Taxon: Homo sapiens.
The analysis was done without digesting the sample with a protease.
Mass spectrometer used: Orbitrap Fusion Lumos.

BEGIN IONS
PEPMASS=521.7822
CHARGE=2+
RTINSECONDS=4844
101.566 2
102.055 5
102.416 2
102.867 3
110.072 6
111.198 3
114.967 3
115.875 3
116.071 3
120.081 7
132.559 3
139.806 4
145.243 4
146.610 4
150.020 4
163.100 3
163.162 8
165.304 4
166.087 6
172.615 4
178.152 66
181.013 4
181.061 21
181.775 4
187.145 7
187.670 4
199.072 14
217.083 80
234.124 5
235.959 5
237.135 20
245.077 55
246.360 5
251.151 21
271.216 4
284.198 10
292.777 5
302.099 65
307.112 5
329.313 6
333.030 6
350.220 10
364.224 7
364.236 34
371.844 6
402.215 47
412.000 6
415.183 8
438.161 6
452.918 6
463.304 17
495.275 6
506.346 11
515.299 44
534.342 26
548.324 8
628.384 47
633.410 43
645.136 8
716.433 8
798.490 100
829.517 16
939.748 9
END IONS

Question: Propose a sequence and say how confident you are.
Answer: DEGLIIHVF
ID confidence: secure, 99%

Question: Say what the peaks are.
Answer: 102.06 (imm E) | 110.07 (imm H) | 120.08 (imm F) | 166.09 (y1) | 217.08 (a2) | 237.14 (internal HV) | 245.08 (b2) | 251.15 (internal IH) | 284.20 (internal GLI) | 302.10 (b3) | 350.22 (internal IHV) | 364.24 (internal IIH) | 402.22 (y3) | 415.18 (b4) | 463.30 (internal IIHV) | 515.30 (y4) | 628.38 (y5) | 798.49 (y7)

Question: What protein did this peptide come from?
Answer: Protein kinase C zeta type (PRKCZ, Q05513), residues 88 to 96.

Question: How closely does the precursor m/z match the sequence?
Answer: From the calculated m/z, 521.7820, an error of +0.3 ppm follows.

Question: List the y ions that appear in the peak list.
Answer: y1, y3, y4, y5 and y7.